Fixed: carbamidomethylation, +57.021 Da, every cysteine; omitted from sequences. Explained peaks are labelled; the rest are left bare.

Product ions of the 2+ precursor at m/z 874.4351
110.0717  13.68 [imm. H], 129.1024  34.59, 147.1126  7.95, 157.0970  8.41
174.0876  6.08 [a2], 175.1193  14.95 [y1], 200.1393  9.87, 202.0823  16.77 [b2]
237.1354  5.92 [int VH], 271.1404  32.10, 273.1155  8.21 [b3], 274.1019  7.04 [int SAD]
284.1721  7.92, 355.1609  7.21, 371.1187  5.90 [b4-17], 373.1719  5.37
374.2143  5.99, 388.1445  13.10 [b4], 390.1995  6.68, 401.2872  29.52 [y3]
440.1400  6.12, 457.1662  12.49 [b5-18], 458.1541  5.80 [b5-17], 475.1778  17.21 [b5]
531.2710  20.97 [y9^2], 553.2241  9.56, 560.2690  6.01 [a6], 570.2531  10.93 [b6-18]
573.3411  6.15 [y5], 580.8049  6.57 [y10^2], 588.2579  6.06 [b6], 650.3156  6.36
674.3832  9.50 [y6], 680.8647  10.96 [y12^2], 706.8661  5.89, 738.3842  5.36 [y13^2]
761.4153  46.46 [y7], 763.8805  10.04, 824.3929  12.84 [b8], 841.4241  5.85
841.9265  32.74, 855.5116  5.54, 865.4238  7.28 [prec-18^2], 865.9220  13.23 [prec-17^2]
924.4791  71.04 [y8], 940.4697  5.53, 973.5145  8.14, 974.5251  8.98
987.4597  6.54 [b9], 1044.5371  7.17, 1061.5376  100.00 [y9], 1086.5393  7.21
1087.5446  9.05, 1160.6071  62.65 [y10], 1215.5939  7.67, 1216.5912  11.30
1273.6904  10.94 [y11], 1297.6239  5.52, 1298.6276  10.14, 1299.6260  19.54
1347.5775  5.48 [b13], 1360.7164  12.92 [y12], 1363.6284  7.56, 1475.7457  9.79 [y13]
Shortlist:
  NSADSIVHYSTGDLLR (confidence 99%)
Modifications: none
Formula: C74H118N22O27
Precursor error: +1.1 ppm
Source protein: Adenylate kinase (adk, A0AAI8MM36)
Protein positions: 25-40
Taxon: Helicobacter cinaedi
Observed mass: 1746.856 Da
Order not fixed by the main ion series: N1-S2, G12-D13

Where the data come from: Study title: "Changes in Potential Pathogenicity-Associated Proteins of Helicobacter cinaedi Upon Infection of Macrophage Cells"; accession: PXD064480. The origin of the sample is Helicobacter cinaedi CCUG 18818 = ATCC BAA-847. The sample: strain: ATCC BAA-847. The protease here was trypsin. Tandem mass spectra were obtained on Q Exactive HF.